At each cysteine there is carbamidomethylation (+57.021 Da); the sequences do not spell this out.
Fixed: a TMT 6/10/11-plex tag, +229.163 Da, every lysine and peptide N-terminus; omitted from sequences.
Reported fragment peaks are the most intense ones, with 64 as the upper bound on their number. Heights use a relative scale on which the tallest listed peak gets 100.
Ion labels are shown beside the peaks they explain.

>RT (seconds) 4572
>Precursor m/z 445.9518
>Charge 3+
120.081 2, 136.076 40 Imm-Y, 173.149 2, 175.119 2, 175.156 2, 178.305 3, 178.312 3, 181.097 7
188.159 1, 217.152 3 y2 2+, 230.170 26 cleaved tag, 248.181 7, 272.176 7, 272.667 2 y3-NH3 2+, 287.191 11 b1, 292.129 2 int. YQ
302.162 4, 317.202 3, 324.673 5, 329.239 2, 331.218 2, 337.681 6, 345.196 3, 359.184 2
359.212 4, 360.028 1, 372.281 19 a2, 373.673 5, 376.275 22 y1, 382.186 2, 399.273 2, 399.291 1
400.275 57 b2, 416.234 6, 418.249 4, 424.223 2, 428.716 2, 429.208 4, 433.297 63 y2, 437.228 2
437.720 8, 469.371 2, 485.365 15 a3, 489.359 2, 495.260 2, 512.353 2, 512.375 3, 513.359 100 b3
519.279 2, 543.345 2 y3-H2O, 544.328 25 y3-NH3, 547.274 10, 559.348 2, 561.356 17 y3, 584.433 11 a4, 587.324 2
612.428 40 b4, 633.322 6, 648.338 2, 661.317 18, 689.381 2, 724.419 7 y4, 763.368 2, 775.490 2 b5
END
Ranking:
  GLLVYQGK [99%]
Modifications: only the fixed ones
Formula: C57[13C]8H108N12[15N]2O15
Calculated monoisotopic mass: 1334.8328 Da
Bonds covered: 7 of 7
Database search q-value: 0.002
Precursor neutral mass: 1334.834 Da
Cleavage: one end was not made by the enzyme

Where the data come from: The origin of the sample is Mus musculus. Experimental condition: material: jejunal tissue. Digest: trypsin. Acquired on Orbitrap Fusion Lumos with HCD.